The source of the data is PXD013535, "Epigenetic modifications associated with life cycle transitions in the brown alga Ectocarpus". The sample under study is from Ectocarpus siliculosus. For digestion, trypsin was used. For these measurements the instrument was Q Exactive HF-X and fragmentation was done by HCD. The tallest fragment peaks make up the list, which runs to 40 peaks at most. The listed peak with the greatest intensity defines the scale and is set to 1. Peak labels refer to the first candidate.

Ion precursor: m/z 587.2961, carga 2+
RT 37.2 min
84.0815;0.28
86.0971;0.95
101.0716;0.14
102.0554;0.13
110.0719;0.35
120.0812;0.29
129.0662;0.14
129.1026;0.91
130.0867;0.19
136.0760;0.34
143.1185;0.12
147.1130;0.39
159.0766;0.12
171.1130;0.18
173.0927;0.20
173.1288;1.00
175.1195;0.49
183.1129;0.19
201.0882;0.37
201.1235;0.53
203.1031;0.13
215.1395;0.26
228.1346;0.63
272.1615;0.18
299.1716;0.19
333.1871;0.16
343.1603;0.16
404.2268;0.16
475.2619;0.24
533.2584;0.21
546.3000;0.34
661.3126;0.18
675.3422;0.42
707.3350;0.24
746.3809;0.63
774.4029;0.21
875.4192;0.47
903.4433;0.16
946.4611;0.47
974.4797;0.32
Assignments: [(175.1195, "y1 +R"), (333.1871, "y3 +SA"), (404.2268, "y4 +A"), (475.2619, "y5 +A"), (546.3000, "y6 +A"), (675.3422, "y7 +E"), (746.3809, "y8 +A"), (875.4192, "y9 +E"), (946.4611, "y10 +A"), (129.0662, "b2 +GA"), (228.1346, "b3 +V"), (299.1716, "b4 +A"), (101.0716, "a2"), (343.1603, "int. AEAA"), (102.0554, "imm(E)")]
Candidate peptides: {"GAVAEAEAAASAR": "99%"}
Mods: none
Protein: Possible kinase (Esi_0228_0032, D7FS71)
Species: Ectocarpus siliculosus
Order not shown by the fragments: G1-A2, S11-A12